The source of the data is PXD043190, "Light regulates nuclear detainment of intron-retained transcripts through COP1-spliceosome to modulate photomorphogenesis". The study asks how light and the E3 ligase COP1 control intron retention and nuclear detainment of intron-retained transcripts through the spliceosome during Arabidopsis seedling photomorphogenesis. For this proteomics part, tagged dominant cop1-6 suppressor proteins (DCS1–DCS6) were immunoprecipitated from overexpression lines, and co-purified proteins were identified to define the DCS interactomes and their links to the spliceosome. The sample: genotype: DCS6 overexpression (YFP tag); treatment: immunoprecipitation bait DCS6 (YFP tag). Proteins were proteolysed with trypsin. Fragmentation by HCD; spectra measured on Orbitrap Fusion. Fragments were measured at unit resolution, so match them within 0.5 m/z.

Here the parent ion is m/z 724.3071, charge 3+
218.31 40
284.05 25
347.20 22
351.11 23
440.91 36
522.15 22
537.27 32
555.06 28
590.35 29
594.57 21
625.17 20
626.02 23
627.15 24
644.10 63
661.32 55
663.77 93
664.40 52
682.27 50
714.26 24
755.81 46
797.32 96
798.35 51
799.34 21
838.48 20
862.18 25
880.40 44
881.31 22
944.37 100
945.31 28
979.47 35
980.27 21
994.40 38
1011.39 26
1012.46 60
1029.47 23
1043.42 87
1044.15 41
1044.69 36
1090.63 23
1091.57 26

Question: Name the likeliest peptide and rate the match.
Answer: SSGDENAPSPSVVM[Oxidation]DSDFDAK
Estimated confidence: high
Next best: nothing close

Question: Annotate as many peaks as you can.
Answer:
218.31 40 y2
284.05 25 none
347.20 22 b4
351.11 23 none
440.91 36 none
522.15 22 y9++
537.27 32 none
555.06 28 none
590.35 29 b6
594.57 21 none
625.17 20 none
626.02 23 none
627.15 24 none
644.10 63 none
661.32 55 b7
663.77 93 y12++
664.40 52 none
682.27 50 y6
714.26 24 none
755.81 46 y14++
797.32 96 y7
798.35 51 y7 13C
799.34 21 none
838.48 20 none
862.18 25 none
880.40 44 none
881.31 22 none
944.37 100 y8
945.31 28 y8 13C
979.47 35 none
980.27 21 none
994.40 38 none
1011.39 26 b11-H2O
1012.46 60 none
1029.47 23 b11
1043.42 87 y9
1044.15 41 none
1044.69 36 none
1090.63 23 none
1091.57 26 none

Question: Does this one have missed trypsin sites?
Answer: None were missed.

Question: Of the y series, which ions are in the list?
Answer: y2, y6, y7, y8, y9, y12 and y14.

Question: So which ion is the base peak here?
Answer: The annotation at m/z 944.37 is y8, which stands for the last 8 residues (MDSDFDAK), charge 1+.